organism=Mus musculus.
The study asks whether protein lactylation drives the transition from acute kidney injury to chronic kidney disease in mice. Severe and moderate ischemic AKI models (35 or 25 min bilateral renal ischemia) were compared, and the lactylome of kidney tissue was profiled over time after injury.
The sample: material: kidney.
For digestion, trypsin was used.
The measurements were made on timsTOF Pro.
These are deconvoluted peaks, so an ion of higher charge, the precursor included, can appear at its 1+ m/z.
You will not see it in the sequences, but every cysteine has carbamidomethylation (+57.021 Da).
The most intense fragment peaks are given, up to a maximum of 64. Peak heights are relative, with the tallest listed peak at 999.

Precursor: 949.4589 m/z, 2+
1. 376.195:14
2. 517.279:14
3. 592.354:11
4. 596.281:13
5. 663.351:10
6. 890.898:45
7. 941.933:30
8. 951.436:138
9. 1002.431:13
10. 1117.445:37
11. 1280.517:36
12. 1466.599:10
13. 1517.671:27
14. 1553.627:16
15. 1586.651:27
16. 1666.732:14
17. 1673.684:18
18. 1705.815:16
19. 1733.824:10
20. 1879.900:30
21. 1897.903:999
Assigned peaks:
517.279: y(3)
1897.903: prec
Interpretation: SLTNDWEDHLAVK[+86.0368]HF
ID confidence: 0.35